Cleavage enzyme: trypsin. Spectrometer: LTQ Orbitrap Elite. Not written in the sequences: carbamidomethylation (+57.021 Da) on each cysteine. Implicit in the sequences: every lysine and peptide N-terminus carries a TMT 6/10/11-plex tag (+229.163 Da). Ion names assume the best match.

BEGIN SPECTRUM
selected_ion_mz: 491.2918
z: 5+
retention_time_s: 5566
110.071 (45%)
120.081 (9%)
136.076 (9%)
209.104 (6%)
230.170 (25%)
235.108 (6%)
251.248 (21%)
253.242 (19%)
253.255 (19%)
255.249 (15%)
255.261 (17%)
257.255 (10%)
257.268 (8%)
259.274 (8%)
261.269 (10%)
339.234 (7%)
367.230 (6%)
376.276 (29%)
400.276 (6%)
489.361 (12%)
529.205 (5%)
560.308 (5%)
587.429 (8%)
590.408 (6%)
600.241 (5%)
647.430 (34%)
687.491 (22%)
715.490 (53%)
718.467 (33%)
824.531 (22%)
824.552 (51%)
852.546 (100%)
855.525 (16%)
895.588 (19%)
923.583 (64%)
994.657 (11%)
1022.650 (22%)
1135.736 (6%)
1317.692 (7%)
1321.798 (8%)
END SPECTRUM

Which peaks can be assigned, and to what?
376.276 y1 +K | 489.361 y2 +L | 590.408 y3 +T | 647.430 y4 +G | 718.467 y5 +A | 855.525 y6 +H | 1317.692 y10 | 587.429 b1 +K | 715.490 b2 +Q | 852.546 b3 +H | 923.583 b4 +A | 1022.650 b5 +V | 1135.736 b6 +L | 1321.798 b8 +AN(+0.98) | 687.491 a2 | 824.552 a3 | 895.588 a4 | 994.657 a5 | 209.104 internal HA | 529.205 internal N(+0.98)FEH | 110.071 imm H | 120.081 imm F | 230.170 tag ion

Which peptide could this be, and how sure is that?
KQHAVLAN(+0.98)FEHAGTLK (prob. 0.95)